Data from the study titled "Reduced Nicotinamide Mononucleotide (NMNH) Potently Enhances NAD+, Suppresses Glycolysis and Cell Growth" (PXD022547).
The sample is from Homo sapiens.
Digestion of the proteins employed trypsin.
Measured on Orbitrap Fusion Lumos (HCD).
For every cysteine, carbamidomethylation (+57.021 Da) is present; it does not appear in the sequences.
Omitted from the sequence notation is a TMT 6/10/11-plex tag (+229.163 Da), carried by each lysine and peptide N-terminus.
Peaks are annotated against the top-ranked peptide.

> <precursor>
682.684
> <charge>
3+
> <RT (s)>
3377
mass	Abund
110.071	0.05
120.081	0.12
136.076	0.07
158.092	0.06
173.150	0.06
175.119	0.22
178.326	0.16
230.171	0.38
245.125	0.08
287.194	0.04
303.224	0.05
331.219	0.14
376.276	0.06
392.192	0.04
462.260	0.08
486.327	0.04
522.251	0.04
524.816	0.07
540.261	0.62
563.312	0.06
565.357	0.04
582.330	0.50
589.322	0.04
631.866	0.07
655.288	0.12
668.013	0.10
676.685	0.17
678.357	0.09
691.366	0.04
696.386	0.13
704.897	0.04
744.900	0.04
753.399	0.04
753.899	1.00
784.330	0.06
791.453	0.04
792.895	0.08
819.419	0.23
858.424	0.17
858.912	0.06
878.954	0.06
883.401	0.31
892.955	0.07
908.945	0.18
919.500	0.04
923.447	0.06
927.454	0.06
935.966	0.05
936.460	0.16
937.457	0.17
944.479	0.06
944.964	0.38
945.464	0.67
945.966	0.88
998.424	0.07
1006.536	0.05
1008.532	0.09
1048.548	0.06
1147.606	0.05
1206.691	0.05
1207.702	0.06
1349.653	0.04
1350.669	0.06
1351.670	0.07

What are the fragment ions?
175.12 -> y1, 540.26 -> y4, 655.29 -> y5, 784.33 -> y6, 883.40 -> y7, 998.42 -> y8, 792.90 -> y11^2, 858.42 -> y12^2, 331.22 -> b1, 462.26 -> b2, 563.31 -> b3, 691.37 -> b4, 524.82 -> b5^2, 582.33 -> b6^2, 631.87 -> b7^2, 696.39 -> b8^2, 753.90 -> b9^2, 819.42 -> b10^2, 892.96 -> b11^2, 158.09 -> y1-NH3, 245.13 -> y2-NH3, 392.19 -> y3-NH3, 522.25 -> y4-H2O, 744.90 -> b9-H2O^2, 303.22 -> a1, 676.69 -> precursor-H2O^3, 486.33 -> int(QK), 120.08 -> imm. F, 230.17 -> intact tag

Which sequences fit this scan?
TMTQKDVEDMFSR (confident)

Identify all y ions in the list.
y1, y4, y5, y6, y7, y8, y11 and y12.

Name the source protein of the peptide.
ELAV-like protein 1 (ELAVL1, Q15717), residues 116 to 128.

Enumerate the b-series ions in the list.
b1, b2, b3, b4, b5, b6, b7, b8, b9, b10 and b11.

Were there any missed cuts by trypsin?
1, after K5.